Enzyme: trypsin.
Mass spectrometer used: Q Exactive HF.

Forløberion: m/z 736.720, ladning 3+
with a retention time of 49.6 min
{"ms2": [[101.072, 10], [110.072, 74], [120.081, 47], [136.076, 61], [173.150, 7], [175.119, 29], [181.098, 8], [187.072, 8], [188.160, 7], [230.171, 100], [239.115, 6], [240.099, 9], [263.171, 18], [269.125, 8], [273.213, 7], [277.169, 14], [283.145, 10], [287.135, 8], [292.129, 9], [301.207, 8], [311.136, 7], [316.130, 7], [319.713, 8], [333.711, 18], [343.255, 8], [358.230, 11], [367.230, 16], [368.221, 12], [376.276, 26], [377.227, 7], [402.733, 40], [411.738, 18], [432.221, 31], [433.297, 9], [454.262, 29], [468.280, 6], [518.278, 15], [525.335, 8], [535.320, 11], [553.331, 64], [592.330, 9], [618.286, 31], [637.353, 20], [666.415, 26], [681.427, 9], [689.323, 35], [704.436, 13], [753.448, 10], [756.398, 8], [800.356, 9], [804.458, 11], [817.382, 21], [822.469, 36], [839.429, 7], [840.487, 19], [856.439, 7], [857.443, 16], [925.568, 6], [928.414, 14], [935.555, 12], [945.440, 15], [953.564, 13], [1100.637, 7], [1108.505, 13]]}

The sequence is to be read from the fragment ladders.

A neutral mass of 2207.138 Da follows from the precursor at m/z 736.720 with charge 3+.

y-ion series, C-terminus onward, starting at 19.018 (water plus a proton):
y1 175.119: +156.101 = R
y ion 432.221: +257.102 = a gap that may be A + W, or C(+57.02) + P, or E + Q (this step gives no order)
y ion 618.286: +186.065 = a gap that may be W, or A + D, or E + G (this step gives no order)
y ion 689.323: +71.037 = A
y ion 817.382: +128.059 = Q
y ion 945.440: +128.058 = Q
y ion 1108.505: +163.065 = Y
MH+ minus the last y ion: 1099.64 = residues left unassigned

Starting from a proton (1.007), the b series reads from the N-terminus:
b1 367.230: +366.223 = H with the terminal +229.16
b2 454.262: +87.032 = S
b3 553.331: +99.069 = V
b4 666.415: +113.084 = L/I
b5 753.448: +87.033 = S
b6 840.487: +87.039 = S
b7 953.564: +113.077 = L/I
b8 1100.637: +147.073 = F

These steps get as far as [TMT6plex]-HSVLSSLFYQQA<186.065><257.102>R, leaving the gaps open. L is written for L/I.

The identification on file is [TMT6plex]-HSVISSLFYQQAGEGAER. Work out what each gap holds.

186.065: GE, 186.064 by calculation
257.102: GAE, 257.101 by calculation
Peptide mass: 2207.117 Da (calculated).

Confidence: probable, 90%
Fragment ions: {"Q immonium": 101.072, "H immonium": 110.072, "F immonium": 120.081, "Y immonium": 136.076, "y1": 175.119, "internal-GE": 187.072, "whole tag": 230.171, "b3^2": 277.169, "y2-NH3": 287.135, "internal-YQ": 292.129, "b4^2": 333.711, "b1": 367.230, "b5-H2O^2": 368.221, "b5^2": 377.227, "b6-H2O^2": 411.738, "y4": 432.221, "b2": 454.262, "b7-H2O^2": 468.280, "a3": 525.335, "b3-H2O": 535.320, "b3": 553.331, "y6": 618.286, "b4": 666.415, "y7": 689.323, "b5": 753.448, "y8-NH3": 800.356, "y8": 817.382, "b6-H2O": 822.469, "b6": 840.487, "a7": 925.568, "y9-NH3": 928.414, "b7-H2O": 935.555, "y9": 945.440, "b7": 953.564, "b8": 1100.637, "y10": 1108.505}